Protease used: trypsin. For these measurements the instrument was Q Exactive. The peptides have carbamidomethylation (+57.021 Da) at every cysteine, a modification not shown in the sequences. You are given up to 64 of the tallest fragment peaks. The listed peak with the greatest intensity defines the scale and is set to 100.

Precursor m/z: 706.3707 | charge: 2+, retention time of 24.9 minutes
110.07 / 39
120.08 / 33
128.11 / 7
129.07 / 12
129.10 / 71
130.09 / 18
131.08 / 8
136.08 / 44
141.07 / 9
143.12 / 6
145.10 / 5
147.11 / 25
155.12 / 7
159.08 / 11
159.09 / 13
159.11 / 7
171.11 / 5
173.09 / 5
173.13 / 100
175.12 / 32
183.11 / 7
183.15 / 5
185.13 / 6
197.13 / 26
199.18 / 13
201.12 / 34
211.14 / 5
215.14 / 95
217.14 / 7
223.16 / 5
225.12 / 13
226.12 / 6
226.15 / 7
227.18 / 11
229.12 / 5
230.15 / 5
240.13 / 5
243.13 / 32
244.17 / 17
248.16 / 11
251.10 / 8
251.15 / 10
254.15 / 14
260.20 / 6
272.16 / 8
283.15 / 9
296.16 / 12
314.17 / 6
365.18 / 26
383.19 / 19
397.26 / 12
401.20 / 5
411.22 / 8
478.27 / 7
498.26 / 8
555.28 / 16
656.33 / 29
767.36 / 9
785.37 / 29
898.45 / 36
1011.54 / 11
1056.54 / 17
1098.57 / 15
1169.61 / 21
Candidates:
* EIASLLETGSYTK: 0.99
Modified residues: none
Molecular formula: C62H102N14O23
Theoretical neutral mass: 1410.7242 Da
Bonds covered: 11 of 12
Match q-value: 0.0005
Order taken from the database: E1-I2
Peaks accounted for: y1-H2O at 129.10 | y1-NH3 at 130.09 | int AS-CO at 131.08 | immonium Y at 136.08 | int AS-H2O at 141.07 | y1 at 147.11 | int AS at 159.08 | int SL-CO at 173.13 | int SL-H2O at 183.11 | int IA at 185.13 | int LL-CO at 199.18 | int SL at 201.12 | a2 at 215.14 | b2-H2O at 225.12 | int LL at 227.18 | y2-H2O at 230.15 | b2 at 243.13 | y2 at 248.16 | int SY at 251.10 | int IAS-H2O at 254.15 | int IAS at 272.16 | b3-H2O at 296.16 | b3 at 314.17 | b4-H2O at 383.19 | b4 at 401.20 | y3 at 411.22 | y4 at 498.26 | y5 at 555.28 | y6 at 656.33 | y7-H2O at 767.36 | y7 at 785.37 | y8 at 898.45 | y9 at 1011.54 | y10 at 1098.57 | y11 at 1169.61